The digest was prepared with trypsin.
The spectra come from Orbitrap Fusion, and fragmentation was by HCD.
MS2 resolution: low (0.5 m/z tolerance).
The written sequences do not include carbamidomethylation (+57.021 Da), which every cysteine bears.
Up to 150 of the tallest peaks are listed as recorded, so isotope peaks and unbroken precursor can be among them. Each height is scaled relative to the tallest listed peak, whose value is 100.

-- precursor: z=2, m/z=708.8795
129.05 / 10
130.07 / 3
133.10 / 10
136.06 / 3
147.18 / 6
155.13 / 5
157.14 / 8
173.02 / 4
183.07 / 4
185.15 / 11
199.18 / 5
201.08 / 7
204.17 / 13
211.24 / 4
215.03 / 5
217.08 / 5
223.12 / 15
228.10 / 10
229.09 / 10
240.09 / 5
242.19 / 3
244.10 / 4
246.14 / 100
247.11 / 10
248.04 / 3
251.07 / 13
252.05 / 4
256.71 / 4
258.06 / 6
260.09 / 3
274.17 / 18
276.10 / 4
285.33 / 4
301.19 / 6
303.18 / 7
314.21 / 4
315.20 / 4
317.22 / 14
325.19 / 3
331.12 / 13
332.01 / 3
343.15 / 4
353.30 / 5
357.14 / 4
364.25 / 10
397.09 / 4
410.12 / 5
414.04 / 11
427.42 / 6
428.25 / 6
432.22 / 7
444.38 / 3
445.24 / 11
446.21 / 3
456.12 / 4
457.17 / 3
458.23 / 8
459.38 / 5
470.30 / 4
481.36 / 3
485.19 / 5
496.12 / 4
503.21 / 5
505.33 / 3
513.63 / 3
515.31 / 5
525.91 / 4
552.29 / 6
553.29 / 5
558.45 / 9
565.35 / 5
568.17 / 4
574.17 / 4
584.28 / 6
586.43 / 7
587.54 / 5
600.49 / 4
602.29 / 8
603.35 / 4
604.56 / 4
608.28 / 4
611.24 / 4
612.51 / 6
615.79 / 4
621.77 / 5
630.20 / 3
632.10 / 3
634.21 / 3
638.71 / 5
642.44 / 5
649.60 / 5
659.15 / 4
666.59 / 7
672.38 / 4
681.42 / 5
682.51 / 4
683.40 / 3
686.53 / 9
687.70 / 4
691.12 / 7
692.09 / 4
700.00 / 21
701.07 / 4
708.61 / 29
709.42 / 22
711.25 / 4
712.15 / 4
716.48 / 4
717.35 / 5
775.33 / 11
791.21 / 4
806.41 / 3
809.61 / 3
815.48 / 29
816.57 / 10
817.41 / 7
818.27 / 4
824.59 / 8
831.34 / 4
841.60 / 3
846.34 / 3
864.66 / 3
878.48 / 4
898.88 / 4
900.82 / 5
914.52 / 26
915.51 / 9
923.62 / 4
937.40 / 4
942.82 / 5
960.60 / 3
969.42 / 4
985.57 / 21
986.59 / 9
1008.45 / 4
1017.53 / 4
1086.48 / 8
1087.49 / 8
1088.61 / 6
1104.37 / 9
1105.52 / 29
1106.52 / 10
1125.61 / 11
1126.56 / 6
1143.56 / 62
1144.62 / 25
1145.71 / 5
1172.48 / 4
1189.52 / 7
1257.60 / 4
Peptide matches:
1) CIGTAVEQIQLGK 0.99
Modified residues: only the fixed ones
Formula: C60H105N17O20S
Theoretical neutral mass: 1415.7443 Da
Precursor error: +0.1 ppm
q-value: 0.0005
Measured neutral mass: 1415.744 Da
Specificity: one end was not made by the enzyme
Labelled peaks: 147.18 (y(1)); 204.17 (y(2)); 317.22 (y(3)); 445.24 (y(4)); 558.45 (y(5)); 686.53 (y(6)); 815.48 (y(7)); 914.52 (y(8)); 458.23 (y(8) 2+); 985.57 (y(9)); 1143.56 (y(11)); 274.17 (b(2)); 331.12 (b(3)); 432.22 (b(4)); 503.21 (b(5)); 602.29 (b(6)); 129.05 (y(1)-H2O); 1125.61 (y(11)-H2O); 485.19 (b(5)-H2O); 584.28 (b(6)-H2O); 133.10 (a(1)); 246.14 (a(2)); 303.18 (a(3)); 700.00 (prec-H2O 2+); 446.21 (y(4) isotope); 687.70 (y(6) isotope); 816.57 (y(7) isotope); 915.51 (y(8) isotope); 986.59 (y(9) isotope); 1144.62 (y(11) isotope)